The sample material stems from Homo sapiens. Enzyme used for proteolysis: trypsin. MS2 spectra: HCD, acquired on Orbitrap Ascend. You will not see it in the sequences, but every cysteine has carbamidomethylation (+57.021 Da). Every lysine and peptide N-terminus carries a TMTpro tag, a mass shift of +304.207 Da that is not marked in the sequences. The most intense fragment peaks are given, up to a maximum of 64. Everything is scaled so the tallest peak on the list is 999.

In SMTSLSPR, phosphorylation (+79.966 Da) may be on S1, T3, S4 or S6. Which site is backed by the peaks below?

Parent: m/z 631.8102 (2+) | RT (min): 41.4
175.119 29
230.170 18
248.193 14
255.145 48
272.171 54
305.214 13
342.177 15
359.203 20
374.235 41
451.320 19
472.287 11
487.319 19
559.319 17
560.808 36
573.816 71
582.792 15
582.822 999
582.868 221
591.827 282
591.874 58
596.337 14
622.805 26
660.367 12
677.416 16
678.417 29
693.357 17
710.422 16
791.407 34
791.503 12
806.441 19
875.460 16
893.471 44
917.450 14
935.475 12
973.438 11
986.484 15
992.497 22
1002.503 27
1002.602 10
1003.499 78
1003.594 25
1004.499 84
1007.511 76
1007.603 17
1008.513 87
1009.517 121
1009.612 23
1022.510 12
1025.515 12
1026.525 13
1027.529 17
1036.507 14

It is on S1, making the peptide S(+79.97)MTSLSPR. Ion(s) y6 at 660.367 and y7 at 791.407: match for S1, no match for T3. y5 at 559.319, y6 at 660.367 and y7 at 791.407 can be explained by S1 but not by S4. The fragment evidence, y3 at 359.203, y5 at 559.319 and y7 at 791.407, agrees with S1 but not with S6.

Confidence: 99%
Marked peaks: prec-H3PO4++ (582.822), y2 (272.171), y2-NH3 (255.145), b6-H3PO4 (893.471), y7 (791.407), y1 (175.119), prec-H2O++ (622.805), y3 (359.203), b5-H3PO4 (806.441), y5 (559.319), b4-H3PO4 (693.357), y3-NH3 (342.177), whole tag (305.214), y6 (660.367), b6-H2O (973.438), y4 (472.287)